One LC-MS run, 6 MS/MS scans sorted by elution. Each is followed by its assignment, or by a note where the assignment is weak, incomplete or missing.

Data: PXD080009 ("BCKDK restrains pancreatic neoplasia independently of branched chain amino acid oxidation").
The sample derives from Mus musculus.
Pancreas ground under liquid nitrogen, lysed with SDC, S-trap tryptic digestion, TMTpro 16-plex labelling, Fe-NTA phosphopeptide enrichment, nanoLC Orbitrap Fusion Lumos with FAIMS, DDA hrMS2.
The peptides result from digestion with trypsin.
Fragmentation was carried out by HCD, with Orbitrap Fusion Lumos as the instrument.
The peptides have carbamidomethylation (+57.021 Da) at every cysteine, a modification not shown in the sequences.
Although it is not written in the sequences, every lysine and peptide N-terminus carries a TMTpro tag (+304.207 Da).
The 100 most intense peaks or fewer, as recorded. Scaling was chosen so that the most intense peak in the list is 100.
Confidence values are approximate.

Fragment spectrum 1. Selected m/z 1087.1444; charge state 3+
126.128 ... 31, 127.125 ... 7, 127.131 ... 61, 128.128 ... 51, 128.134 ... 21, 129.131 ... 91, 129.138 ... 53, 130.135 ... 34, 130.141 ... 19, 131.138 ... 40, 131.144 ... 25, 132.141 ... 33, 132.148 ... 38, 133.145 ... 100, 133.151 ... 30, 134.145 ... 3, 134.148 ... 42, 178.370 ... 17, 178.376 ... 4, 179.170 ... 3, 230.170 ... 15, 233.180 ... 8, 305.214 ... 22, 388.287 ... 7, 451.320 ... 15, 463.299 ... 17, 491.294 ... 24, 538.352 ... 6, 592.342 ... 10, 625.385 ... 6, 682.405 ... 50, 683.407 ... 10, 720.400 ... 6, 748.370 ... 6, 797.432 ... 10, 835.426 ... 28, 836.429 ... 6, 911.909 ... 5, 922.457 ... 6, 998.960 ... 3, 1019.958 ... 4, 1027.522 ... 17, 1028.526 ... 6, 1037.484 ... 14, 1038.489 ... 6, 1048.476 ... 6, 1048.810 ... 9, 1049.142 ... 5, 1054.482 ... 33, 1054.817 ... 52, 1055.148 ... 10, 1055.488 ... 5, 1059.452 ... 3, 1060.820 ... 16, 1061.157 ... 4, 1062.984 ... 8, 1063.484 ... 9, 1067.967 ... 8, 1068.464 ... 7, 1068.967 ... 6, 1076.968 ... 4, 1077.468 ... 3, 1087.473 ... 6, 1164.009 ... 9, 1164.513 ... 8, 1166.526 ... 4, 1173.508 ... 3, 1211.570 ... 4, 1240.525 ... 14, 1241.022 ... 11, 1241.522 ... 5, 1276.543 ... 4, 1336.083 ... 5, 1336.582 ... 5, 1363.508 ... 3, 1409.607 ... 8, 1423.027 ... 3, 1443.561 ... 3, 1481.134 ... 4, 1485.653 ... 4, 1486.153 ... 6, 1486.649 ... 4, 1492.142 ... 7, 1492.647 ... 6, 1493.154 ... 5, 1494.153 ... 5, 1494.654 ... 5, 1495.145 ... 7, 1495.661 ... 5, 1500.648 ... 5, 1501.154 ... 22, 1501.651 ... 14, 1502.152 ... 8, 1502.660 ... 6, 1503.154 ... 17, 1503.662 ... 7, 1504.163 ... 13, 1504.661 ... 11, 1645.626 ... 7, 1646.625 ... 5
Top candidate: WTQDSDENEQERQS[+79.9663]DTEDGSSK [98%]
Fragment ions: 133.145 = reporter, 129.131 = reporter, 127.131 = reporter, 129.138 = reporter, 1054.817 = precursor-H3PO4+++ isotope, 128.128 = reporter, 682.405 = y4+, 134.148 = reporter, 131.138 = reporter, 132.148 = reporter, 130.135 = reporter, 132.141 = reporter, 1054.482 = precursor-H3PO4+++, 126.128 = reporter, 133.151 = reporter, 835.426 = b4+, 131.144 = reporter, 491.294 = b1+, 305.214 = whole tag, 128.134 = reporter, 130.141 = reporter, 1027.522 = y7+, 463.299 = a1+, 451.320 = y1+, 1037.484 = b6+, 1240.525 = b18-H3PO4++, 1241.022 = b18-H3PO4++ isotope, 592.342 = b2+, 683.407 = y4+ isotope, 797.432 = y5+, 1055.148 = precursor-H3PO4+++ 2nd isotope, 1063.484 = y16-H3PO4++ isotope, 1164.009 = y18-H3PO4++, 1164.513 = y18-H3PO4++ isotope, 1409.607 = b9+, 1062.984 = y16-H3PO4++, 1067.967 = b15-H3PO4++, 1068.464 = b15-H3PO4++ isotope, 127.125 = reporter, 720.400 = b3+, 538.352 = y2+, 748.370 = y11-H3PO4++, 625.385 = y3+, 1038.489 = b6+ isotope, 1028.526 = y7+ isotope, 922.457 = b5+, 1068.967 = b15-H3PO4++ 2nd isotope, 836.429 = b4+ isotope, 911.909 = b12++, 1241.522 = b18-H3PO4++ 2nd isotope, 1055.488 = precursor-H3PO4+++ 3rd isotope, 1336.083 = y21-H3PO4++, 1336.582 = y21-H3PO4++ isotope, 1211.570 = y9-H3PO4+, 1166.526 = b7+, 134.145 = reporter

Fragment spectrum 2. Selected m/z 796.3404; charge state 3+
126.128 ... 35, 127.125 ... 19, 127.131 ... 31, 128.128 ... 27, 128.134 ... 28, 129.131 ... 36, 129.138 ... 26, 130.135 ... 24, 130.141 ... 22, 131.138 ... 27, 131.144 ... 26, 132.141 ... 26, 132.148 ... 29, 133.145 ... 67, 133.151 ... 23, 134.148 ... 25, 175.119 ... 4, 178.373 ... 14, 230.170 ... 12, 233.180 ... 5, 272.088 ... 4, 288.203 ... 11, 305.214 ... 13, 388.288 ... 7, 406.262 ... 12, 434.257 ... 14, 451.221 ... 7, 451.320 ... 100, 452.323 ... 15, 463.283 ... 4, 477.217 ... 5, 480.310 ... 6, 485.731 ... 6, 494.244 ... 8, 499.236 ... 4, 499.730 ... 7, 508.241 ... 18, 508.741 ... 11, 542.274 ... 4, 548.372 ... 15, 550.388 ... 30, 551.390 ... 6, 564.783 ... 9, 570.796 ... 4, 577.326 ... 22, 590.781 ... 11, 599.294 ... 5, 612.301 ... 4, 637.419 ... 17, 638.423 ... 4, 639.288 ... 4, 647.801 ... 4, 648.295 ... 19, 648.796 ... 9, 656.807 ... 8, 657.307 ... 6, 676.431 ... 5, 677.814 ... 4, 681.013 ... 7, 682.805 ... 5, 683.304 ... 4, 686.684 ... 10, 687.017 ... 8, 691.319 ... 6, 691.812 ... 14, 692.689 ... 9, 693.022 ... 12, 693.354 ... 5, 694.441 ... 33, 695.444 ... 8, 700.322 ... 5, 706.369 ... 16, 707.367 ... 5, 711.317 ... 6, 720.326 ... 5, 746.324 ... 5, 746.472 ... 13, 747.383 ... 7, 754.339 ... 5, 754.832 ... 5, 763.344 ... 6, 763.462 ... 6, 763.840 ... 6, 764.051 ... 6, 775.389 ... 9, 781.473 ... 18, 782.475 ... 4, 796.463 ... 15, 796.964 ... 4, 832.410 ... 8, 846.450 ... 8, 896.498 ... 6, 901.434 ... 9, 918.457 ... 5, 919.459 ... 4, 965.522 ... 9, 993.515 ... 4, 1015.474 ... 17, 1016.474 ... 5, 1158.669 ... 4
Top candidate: TGNES[+79.9663]GS[+79.9663]NLS[+79.9663]DSGSVK [98%]
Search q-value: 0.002
Fragment ions: 451.320 = y1+, 133.145 = reporter, 129.131 = reporter, 126.128 = reporter, 694.441 = y4+, 127.131 = reporter, 550.388 = y2+, 132.148 = reporter, 128.134 = reporter, 128.128 = reporter, 131.138 = reporter, 129.138 = reporter, 132.141 = reporter, 131.144 = reporter, 134.148 = reporter, 130.135 = reporter, 133.151 = reporter, 130.141 = reporter, 577.326 = b3+, 127.125 = reporter, 781.473 = y5+, 637.419 = y3+, 706.369 = b4+, 452.323 = y1+ isotope, 305.214 = whole tag, 406.262 = b1+, 775.389 = b5-H3PO4+, 965.522 = y7-H3PO4+, 695.444 = y4+ isotope, 832.410 = b6-H3PO4+, 551.390 = y2+ isotope, 763.462 = y5-H2O+, 896.498 = y6+, 676.431 = y4-H2O+, 707.367 = b4+ isotope, 463.283 = b2+, 782.475 = y5+ isotope, 638.423 = y3+ isotope

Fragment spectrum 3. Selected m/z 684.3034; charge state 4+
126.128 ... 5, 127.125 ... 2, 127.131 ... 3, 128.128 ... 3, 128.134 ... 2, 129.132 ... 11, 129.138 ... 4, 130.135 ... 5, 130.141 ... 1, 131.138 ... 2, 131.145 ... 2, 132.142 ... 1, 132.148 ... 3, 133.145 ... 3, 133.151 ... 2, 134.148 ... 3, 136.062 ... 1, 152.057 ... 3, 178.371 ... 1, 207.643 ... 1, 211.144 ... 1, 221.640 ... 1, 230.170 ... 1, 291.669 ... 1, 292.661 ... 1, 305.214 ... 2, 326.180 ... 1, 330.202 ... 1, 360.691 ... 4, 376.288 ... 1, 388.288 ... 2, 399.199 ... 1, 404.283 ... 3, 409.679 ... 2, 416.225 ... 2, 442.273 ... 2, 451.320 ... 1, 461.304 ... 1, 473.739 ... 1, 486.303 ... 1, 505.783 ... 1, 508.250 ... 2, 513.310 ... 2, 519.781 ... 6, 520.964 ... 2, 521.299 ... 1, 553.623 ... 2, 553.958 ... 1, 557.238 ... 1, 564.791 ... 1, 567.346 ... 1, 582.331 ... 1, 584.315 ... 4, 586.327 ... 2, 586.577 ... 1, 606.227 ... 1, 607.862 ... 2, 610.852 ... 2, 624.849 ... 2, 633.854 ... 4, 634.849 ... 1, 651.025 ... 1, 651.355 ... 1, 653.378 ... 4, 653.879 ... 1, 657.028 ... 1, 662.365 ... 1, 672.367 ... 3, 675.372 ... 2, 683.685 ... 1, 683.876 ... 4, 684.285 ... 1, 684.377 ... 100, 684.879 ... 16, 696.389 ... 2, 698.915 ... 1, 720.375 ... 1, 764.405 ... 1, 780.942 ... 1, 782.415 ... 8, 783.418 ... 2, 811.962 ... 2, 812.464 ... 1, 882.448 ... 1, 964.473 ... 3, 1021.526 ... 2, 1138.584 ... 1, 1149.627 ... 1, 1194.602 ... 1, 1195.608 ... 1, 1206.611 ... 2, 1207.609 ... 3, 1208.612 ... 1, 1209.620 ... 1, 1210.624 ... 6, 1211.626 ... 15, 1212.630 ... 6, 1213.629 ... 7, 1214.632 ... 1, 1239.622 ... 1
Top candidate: HAS[+79.9663]S[+79.9663]S[+79.9663]PES[+79.9663]LKPTPAPGSR [99%]
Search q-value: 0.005
Fragment ions: 129.132 = reporter, 782.415 = y8+, 130.135 = reporter, 126.128 = reporter, 584.315 = y6+, 129.138 = reporter, 128.128 = reporter, 127.131 = reporter, 132.148 = reporter, 133.145 = reporter, 134.148 = reporter, 442.273 = b1+, 783.418 = y8+ isotope, 416.225 = y4+, 305.214 = whole tag, 131.138 = reporter, 131.145 = reporter, 133.151 = reporter, 811.962 = y13-H3PO4++, 127.125 = reporter, 128.134 = reporter, 607.862 = y9++, 513.310 = b2+, 132.142 = reporter, 221.640 = b1++, 130.141 = reporter, 291.669 = b3-H3PO4++, 812.464 = y13-H3PO4++ isotope, 698.915 = y11-H3PO4++, 582.331 = b3-H3PO4+, 399.199 = y4-NH3+, 764.405 = y8-H2O+, 292.661 = y6++

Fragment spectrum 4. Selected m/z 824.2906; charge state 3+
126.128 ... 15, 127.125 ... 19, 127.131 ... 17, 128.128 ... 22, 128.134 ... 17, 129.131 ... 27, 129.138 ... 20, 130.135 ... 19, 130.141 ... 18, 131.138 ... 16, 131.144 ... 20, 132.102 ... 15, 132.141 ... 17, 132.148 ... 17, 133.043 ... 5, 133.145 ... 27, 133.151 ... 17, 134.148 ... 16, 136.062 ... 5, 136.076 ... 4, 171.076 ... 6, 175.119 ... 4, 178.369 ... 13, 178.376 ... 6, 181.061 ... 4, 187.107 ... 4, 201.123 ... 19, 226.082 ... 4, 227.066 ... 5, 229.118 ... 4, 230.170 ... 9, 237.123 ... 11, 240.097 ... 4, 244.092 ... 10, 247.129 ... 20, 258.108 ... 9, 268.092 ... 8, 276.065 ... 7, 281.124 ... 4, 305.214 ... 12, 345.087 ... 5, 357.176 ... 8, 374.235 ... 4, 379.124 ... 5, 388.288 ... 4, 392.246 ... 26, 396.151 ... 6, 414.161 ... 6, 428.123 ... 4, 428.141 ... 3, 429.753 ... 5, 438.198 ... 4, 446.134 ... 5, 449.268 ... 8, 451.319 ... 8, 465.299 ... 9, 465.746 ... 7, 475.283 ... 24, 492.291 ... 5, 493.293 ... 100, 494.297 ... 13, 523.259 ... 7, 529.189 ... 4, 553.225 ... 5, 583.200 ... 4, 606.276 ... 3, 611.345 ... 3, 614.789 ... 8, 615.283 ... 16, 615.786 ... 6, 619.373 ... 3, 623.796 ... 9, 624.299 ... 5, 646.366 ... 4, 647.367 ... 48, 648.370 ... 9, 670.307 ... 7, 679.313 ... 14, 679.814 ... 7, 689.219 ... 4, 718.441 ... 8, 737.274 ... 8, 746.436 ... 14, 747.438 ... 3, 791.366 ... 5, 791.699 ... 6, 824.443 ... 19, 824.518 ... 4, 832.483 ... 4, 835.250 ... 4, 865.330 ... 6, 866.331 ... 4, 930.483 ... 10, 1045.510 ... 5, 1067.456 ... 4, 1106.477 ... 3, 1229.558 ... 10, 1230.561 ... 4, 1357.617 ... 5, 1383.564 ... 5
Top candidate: STPGVS[+79.9663]DDS[+79.9663]DQCDS[+79.9663]TQDI [70%] or STPGVS[+79.9663]DDS[+79.9663]DQCDST[+79.9663]QDI [15%] or STPGVS[+79.9663]DDSDQCDS[+79.9663]T[+79.9663]QDI [15%]
Same sequence; the site is what is uncertain.
Fragment ions, taking the likeliest candidate: 493.293 = b2+, 647.367 = b4+, 129.131 = reporter, 133.145 = reporter, 392.246 = b1+, 475.283 = b2-H2O+, 128.128 = reporter, 247.129 = y2+, 131.144 = reporter, 129.138 = reporter, 130.135 = reporter, 127.125 = reporter, 130.141 = reporter, 127.131 = reporter, 132.148 = reporter, 132.141 = reporter, 128.134 = reporter, 133.151 = reporter, 134.148 = reporter, 131.138 = reporter, 126.128 = reporter, 746.436 = b5+, 494.297 = b2+ isotope, 305.214 = whole tag, 930.483 = b7-H3PO4+, 648.370 = b4+ isotope, 465.299 = a2+, 718.441 = a5+, 357.176 = y3-H2O+, 1045.510 = b8-H3PO4+, 133.043 = imm C(cam), 229.118 = y2-H2O+, 747.438 = b5+ isotope, 619.373 = a4+

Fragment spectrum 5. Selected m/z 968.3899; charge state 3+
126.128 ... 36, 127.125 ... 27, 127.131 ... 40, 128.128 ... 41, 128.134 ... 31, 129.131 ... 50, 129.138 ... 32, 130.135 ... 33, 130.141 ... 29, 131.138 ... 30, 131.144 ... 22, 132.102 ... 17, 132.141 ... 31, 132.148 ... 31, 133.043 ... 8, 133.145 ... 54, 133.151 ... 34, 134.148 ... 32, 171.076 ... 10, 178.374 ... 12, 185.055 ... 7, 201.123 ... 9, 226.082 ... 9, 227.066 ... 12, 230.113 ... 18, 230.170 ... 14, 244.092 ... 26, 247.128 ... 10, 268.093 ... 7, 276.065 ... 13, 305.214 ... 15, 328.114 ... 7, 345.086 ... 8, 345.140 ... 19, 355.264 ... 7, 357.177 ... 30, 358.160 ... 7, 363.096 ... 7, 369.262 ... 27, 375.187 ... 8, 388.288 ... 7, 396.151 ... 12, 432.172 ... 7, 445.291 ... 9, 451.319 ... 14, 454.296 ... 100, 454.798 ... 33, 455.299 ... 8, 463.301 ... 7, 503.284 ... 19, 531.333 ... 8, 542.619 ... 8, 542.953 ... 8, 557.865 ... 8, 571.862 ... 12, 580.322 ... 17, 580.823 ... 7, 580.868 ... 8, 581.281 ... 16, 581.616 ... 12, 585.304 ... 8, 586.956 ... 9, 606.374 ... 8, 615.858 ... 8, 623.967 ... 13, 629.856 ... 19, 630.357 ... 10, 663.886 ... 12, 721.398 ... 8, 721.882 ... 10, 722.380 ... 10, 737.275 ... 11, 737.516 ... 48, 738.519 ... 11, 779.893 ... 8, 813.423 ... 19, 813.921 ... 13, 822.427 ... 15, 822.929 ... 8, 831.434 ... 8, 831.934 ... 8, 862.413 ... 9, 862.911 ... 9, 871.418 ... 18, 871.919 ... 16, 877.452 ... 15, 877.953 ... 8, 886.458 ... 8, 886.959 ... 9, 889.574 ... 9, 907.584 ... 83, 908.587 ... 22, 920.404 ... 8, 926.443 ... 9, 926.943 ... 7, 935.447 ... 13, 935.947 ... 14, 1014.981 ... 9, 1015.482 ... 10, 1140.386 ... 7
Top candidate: KST[+79.9663]PGVS[+79.9663]DDS[+79.9663]DQCDSTQDI [80%] or KST[+79.9663]PGVS[+79.9663]DDSDQCDS[+79.9663]TQDI [10%]
Same sequence; the site is what is uncertain.
Fragment ions, taking the likeliest candidate: 454.296 = b3-H3PO4++, 907.584 = b3-H3PO4+, 133.145 = reporter, 129.131 = reporter, 737.516 = b1+, 128.128 = reporter, 127.131 = reporter, 126.128 = reporter, 133.151 = reporter, 130.135 = reporter, 454.798 = b3-H3PO4++ isotope, 134.148 = reporter, 129.138 = reporter, 132.148 = reporter, 132.141 = reporter, 128.134 = reporter, 131.138 = reporter, 357.177 = y3-H2O+, 130.141 = reporter, 369.262 = b1++, 127.125 = reporter, 131.144 = reporter, 908.587 = b3-H3PO4+ isotope, 503.284 = b3++, 629.856 = b6++, 345.140 = int TQD, 580.322 = b5++, 305.214 = whole tag, 738.519 = b1+ isotope, 722.380 = b8-H3PO4++ isotope, 630.357 = b6++ isotope, 247.128 = y2+, 721.882 = b8-H3PO4++, 133.043 = imm C(cam), 531.333 = b5-H3PO4++, 920.404 = b11-H3PO4++, 580.868 = b6-H3PO4++, 455.299 = b3-H3PO4++ 2nd isotope, 345.086 = int CDS-H2O, 375.187 = y3+, 432.172 = int DSTQ, 580.823 = b5++ isotope, 358.160 = y3-NH3+, 363.096 = int CDS

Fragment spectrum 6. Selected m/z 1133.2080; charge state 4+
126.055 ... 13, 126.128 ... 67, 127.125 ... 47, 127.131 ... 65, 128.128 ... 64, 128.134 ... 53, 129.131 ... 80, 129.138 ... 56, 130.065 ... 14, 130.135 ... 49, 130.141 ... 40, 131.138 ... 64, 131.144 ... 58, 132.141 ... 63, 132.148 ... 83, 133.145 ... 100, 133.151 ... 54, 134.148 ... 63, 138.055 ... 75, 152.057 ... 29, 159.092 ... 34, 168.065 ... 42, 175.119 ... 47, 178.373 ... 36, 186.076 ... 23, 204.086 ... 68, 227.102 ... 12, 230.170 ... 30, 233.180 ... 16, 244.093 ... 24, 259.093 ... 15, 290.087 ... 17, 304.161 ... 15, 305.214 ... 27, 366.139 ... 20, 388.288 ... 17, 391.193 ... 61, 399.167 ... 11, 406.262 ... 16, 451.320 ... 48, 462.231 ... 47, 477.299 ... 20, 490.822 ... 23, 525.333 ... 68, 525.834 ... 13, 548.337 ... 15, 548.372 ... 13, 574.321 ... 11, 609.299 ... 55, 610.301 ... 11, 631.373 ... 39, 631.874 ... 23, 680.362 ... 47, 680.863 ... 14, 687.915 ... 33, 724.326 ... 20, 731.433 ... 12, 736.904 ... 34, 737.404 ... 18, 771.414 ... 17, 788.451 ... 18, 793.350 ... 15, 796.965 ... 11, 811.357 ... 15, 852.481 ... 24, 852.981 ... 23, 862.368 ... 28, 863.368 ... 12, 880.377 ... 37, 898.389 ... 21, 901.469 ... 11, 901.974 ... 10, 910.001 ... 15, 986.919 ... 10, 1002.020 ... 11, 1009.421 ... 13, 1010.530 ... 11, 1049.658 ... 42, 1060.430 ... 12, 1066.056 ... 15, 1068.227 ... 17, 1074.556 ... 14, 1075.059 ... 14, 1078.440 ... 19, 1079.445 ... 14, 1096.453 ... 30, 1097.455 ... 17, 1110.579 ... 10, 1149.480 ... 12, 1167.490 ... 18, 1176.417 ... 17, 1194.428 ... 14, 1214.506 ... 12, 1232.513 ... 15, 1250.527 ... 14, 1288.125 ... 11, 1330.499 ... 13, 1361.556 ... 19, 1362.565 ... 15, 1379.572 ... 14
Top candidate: TAAKS[+79.9663]PDLSNQNS[+79.9663]DQANEEWET[+79.9663]AS[+79.9663]ESSDFASER [55%] or TAAKS[+79.9663]PDLSNQNS[+79.9663]DQANEEWET[+79.9663]ASES[+79.9663]SDFASER [20%] or TAAKS[+79.9663]PDLSNQNS[+79.9663]DQANEEWET[+79.9663]ASESS[+79.9663]DFASER [20%]
Same sequence; the site is what is uncertain.
Fragment ions, taking the likeliest candidate: 133.145 = reporter, 132.148 = reporter, 129.131 = reporter, 525.333 = b5-H3PO4++, 126.128 = reporter, 127.131 = reporter, 131.138 = reporter, 128.128 = reporter, 134.148 = reporter, 132.141 = reporter, 391.193 = y3+, 131.144 = reporter, 129.138 = reporter, 609.299 = y5+, 133.151 = reporter, 128.134 = reporter, 130.135 = reporter, 462.231 = y4+, 680.362 = b7++, 127.125 = reporter, 175.119 = y1+, 1049.658 = b5-H3PO4+, 130.141 = reporter, 631.373 = b7-H3PO4++, 880.377 = y8-H2O+, 736.904 = b8++, 159.092 = imm W, 687.915 = b8-H3PO4++, 1096.453 = y10-H3PO4+, 305.214 = whole tag, 852.481 = b11-H3PO4++, 244.093 = int DQ, 631.874 = b7-H3PO4++ isotope, 490.822 = b4++, 852.981 = b11-H3PO4++ isotope, 898.389 = y8+, 477.299 = b2+, 724.326 = y6+, 788.451 = b10-H3PO4++, 1167.490 = y11-H3PO4+, 737.404 = b8++ isotope, 1176.417 = y10-H2O+, 771.414 = b9-H2O++, 1097.455 = y10-H3PO4+ isotope, 406.262 = b1+, 304.161 = y2+, 811.357 = y7+, 259.093 = int EE, 793.350 = y7-H2O+, 548.337 = b3+, 680.863 = b7++ isotope, 1194.428 = y10+, 1009.421 = y9-H2O+, 525.834 = b5-H3PO4++ isotope, 731.433 = b9-H3PO4++, 901.469 = b11++, 610.301 = y5+ isotope, 574.321 = b5++, 901.974 = b11++ isotope